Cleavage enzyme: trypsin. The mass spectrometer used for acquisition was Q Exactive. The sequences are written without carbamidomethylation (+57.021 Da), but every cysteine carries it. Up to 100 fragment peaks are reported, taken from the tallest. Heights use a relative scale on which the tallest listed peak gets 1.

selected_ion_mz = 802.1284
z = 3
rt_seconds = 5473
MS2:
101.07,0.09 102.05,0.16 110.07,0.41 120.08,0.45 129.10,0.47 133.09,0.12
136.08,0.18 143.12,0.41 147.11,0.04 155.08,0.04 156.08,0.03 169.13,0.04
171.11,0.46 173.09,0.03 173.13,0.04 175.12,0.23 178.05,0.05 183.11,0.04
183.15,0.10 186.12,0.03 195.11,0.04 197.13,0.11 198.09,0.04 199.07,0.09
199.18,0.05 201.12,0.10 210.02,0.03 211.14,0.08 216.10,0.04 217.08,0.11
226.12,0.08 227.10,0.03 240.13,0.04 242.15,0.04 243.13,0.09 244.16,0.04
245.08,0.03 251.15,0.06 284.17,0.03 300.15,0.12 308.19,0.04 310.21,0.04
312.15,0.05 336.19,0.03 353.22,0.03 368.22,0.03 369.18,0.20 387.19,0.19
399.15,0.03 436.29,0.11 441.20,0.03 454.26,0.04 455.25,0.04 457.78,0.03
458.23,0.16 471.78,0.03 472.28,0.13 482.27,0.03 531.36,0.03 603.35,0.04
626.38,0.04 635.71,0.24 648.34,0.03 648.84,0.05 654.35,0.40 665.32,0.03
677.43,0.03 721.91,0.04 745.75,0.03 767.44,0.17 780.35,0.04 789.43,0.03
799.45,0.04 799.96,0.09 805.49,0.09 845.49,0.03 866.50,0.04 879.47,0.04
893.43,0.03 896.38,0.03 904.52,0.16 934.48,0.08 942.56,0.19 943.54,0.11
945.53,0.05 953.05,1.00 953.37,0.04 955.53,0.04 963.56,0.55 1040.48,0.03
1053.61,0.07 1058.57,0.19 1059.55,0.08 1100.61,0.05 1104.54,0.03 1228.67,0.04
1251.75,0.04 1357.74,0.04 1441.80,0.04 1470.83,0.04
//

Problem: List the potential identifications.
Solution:
* GLESLPPLKLQQHPVLPVPGER: secure, 99%

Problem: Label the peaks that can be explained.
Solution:
| m/z | ion |
|---|---|
| 101.07 | immonium Q |
| 102.05 | immonium E |
| 110.07 | immonium H |
| 143.12 | a2 |
| 155.08 | internal PG |
| 169.13 | internal PV-CO |
| 171.11 | b2 |
| 173.13 | internal SL-CO |
| 175.12 | y1 |
| 183.11 | internal SL-H2O |
| 183.15 | internal LP-CO |
| 195.11 | internal PP |
| 197.13 | internal PV |
| 199.07 | internal ES-H2O |
| 201.12 | internal SL |
| 211.14 | internal LP |
| 217.08 | internal ES |
| 242.15 | internal LQ |
| 243.13 | internal LE |
| 300.15 | b3 |
| 308.19 | internal LPP |
| 310.21 | internal PVL |
| 369.18 | b4-H2O |
| 387.19 | b4 |
| 436.29 | internal PPLK |
| 441.20 | y4-NH3 |
| 458.23 | y4 |
| 654.35 | y6 |
| 677.43 | internal PPLKLQ |
| 767.44 | y7 |
| 799.45 | y14++ |
| 866.50 | y8 |
| 904.52 | y16++ |
| 953.05 | y17++ |
| 963.56 | y9 |
| 1100.61 | y10 |
| 1228.67 | y11 |
| 1441.80 | b13 |

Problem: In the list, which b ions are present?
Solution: b2, b3, b4 and b13.

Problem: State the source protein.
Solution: Methionine--tRNA ligase, cytoplasmic (Mars1, Q68FL6), residues 245 to 266.

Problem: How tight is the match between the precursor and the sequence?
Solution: Calculated m/z 802.1285 implies an error of -0.2 ppm.

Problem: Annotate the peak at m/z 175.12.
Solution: Peak m/z 175.12 -> y1: the last residue (R), charge 1+.